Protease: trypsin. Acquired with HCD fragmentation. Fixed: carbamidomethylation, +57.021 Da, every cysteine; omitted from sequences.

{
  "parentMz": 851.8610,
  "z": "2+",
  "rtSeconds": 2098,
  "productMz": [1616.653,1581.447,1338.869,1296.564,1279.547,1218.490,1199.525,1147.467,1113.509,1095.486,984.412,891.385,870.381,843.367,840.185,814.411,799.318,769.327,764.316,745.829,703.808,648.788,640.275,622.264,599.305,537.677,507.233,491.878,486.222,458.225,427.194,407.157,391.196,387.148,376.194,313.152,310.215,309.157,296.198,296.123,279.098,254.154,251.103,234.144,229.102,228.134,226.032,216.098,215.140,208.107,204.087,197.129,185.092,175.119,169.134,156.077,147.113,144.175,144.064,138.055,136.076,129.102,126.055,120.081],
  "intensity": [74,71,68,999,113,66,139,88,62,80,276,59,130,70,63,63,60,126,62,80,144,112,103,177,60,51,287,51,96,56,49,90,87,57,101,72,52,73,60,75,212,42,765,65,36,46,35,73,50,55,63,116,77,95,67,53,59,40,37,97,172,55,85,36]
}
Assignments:
y1: 175.119
y3: 376.194
y4: 507.233
y5: 622.264
y6: 769.327
y7: 870.381
y8: 984.412
y10: 1199.525
y11: 1296.564
y11(2+): 648.788
b2: 279.098
b3: 407.157
y11-17: 1279.547
y11-17(2+): 640.275
y12-18(2+): 703.808
a2: 251.103
internal PS: 185.092
internal SQ: 216.098
internal QPS: 313.152
internal PSQN: 427.194
imm. F: 120.081
imm. Y: 136.076
Candidates, best first:
  DYQPSQNTFDMNSR (99%)
PTMs: none; Chemical formula: C70H103N21O27S; Explained intensity: 62%